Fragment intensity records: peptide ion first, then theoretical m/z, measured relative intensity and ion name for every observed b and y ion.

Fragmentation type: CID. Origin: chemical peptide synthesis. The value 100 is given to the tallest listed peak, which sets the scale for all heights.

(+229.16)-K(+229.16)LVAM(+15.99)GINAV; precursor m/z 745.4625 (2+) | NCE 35
BEGIN PEAKS
1187.759 (5) b7
1074.675 (1) b6
1017.653 (3) b5
870.618 (8) b4
799.581 (10) b3
700.512 (5) b2
691.344 (4) y7
686.923 (100) b9++
651.404 (59) b8++
620.307 (8) y6
594.383 (19) b7++
587.428 (6) b1
537.841 (13) b6++
509.330 (6) b5++
303.166 (1) y3
END PEAKS

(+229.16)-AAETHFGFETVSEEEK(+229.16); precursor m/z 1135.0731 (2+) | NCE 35
BEGIN PEAKS
1968.939 (4) y15
1897.902 (8) y14
1893.870 (12) b15
1768.859 (28) y13
1764.828 (14) b14
1667.811 (19) y12
1635.785 (16) b13
1530.753 (78) y11
1506.743 (4) b12
1419.711 (19) b11
1383.684 (100) y10
1326.663 (22) y9
1320.642 (10) b10
1219.594 (36) b9
1179.594 (31) y8
1090.552 (24) b8
1050.552 (58) y7
984.973 (11) y15++
949.504 (25) y6
947.439 (5) b15++
943.484 (24) b7
886.462 (61) b6
884.933 (11) y13++
882.918 (4) b14++
850.436 (84) y5
834.409 (6) y12++
818.396 (2) b13++
763.404 (15) y4
739.394 (68) b5
634.361 (27) y3
602.335 (41) b4
505.318 (20) y2
501.287 (44) b3
376.276 (24) y1
372.244 (6) b2
END PEAKS

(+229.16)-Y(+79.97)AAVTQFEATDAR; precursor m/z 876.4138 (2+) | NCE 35
BEGIN PEAKS
1577.709 (10) b12
1506.672 (100) b11
1391.645 (2) b10
1290.597 (18) b9
1279.628 (29) y12
1219.560 (43) b8
1208.591 (19) y11
1137.553 (24) y10
1090.517 (21) b7
1038.485 (72) y9
943.449 (21) b6
937.437 (21) y8
815.390 (13) b5
809.379 (31) y7
714.343 (73) b4
662.310 (21) y6
640.318 (2) y12++
615.274 (36) b3
604.799 (1) y11++
544.237 (17) b2
533.268 (38) y5
473.200 (25) b1
462.231 (9) y4
361.183 (3) y3
246.156 (14) y2
END PEAKS

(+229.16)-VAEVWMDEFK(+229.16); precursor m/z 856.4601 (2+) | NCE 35
BEGIN PEAKS
1383.682 (52) y9
1336.645 (14) b9
1312.645 (21) y8
1189.576 (30) b8
1183.602 (46) y7
1084.533 (86) y6
1060.533 (86) b7
945.507 (20) b6
898.454 (42) y5
814.466 (35) b5
767.414 (34) y4
652.387 (100) y3
628.387 (70) b4
529.318 (87) b3
523.344 (42) y2
400.276 (22) b2
376.276 (21) y1
329.239 (27) b1
END PEAKS